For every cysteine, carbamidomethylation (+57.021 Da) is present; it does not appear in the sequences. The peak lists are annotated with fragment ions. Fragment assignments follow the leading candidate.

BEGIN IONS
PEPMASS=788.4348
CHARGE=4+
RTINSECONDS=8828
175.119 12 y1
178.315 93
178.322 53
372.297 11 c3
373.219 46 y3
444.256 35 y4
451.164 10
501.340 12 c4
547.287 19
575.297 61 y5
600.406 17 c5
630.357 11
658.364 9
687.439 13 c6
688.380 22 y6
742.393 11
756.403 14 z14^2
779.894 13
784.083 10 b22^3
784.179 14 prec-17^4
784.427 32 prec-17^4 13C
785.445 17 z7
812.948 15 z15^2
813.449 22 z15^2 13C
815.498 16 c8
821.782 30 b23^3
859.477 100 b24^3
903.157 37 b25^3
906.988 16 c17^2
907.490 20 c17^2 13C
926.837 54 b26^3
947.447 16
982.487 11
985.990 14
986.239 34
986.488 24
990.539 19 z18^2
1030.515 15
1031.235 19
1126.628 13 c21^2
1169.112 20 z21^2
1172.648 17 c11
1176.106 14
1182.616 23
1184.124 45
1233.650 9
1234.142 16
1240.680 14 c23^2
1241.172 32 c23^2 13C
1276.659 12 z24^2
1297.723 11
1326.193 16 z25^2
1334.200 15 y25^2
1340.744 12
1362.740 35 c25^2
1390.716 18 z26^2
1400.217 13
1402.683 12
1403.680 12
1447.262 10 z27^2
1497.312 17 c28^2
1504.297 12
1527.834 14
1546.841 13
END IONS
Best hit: KIIEVSGADIENIQLDGKPLTDLLMAPTR
P(correct): 99%
Alternative assignments: none found
PTMs: none
Elemental formula: C138H236N36O45S
Calculated mass: 3149.7006 Da
Matched intensity: 61%
Bond coverage: 17 of 28
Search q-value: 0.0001
Observed mass: 3149.710 Da

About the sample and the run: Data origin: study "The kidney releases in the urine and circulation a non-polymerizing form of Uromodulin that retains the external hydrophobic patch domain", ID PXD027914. Experimental condition: organism: Homo sapiens; method: Orbitrap Fusion Lumos, trypsin digest, EThcD. Enzyme used for proteolysis: trypsin. The fragmentation method was EThcD.